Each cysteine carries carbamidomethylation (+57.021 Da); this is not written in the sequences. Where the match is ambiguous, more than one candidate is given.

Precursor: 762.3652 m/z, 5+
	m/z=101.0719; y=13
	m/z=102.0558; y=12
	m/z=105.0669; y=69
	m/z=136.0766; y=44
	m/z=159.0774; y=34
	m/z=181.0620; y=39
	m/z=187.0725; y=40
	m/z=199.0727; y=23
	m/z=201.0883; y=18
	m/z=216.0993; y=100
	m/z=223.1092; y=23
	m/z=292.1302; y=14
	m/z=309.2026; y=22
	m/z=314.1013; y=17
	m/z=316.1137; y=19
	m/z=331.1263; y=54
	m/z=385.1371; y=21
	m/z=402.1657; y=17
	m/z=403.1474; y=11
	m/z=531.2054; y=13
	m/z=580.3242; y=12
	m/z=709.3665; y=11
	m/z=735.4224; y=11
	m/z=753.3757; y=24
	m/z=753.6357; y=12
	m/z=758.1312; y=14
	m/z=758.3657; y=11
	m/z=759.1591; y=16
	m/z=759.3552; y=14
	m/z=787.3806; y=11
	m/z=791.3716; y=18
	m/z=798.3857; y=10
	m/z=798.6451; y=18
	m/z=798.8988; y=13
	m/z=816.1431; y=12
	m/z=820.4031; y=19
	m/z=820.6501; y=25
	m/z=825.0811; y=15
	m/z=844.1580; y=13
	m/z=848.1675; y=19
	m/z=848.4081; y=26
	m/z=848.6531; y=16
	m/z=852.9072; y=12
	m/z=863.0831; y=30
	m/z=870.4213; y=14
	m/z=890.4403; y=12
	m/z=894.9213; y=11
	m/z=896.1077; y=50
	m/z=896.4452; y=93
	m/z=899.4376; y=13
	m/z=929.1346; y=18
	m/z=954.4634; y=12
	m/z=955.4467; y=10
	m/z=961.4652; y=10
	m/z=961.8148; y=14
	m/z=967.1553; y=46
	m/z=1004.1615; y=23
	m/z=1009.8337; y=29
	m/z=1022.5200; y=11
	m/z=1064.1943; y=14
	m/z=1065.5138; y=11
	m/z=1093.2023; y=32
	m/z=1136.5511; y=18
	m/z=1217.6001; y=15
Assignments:
  580.3242 y4
  709.3665 y5 +E
  954.4634 y7 +NM
  1022.5200 y16^2
  863.0831 y21^3
  896.1077 y22^3 +V
  929.1346 y23^3 +V
  967.1553 y24^3 +N
  1009.8337 y25^3 +Q
  1064.1943 y26^3 +Y
  1093.2023 y27^3 +S
  216.0993 b2 +SQ
  331.1263 b3 +D
  402.1657 b4 +A
  531.2054 b5 +E
  199.0727 b2-NH3
  314.1013 b3-NH3
  385.1371 b4-NH3
  316.1137 internal DAE
  403.1474 internal DAES
  101.0719 imm(Q)
  102.0558 imm(E)
  136.0766 imm(Y)
  896.4452 y22^3 isotope
Call: SQDAESYQNVVDLAEDRKPHNTIQDNMENYRK
Estimated confidence: good
Modifications: none
Formula: C158H247N49O59S
Calculated monoisotopic mass: 3806.7554 Da
Precursor error: +9.0 ppm
Explained intensity: 49%
Bond coverage: 14 of 31
Order not shown by the fragments: S1-Q2, D12-D16, R17-D25, N26-M27, N29-K32

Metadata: Sample organism: Homo sapiens. Experimental condition: extract: whole proteome; method: triplex SILAC (light/medium/heavy), basic reversed-phase fractionation, Q Exactive; silac mix: light DMSO, medium lenalidomide 1 uM, heavy lenalidomide 10 uM; fraction: 22. Protease used: trypsin. Precursors were fragmented using HCD.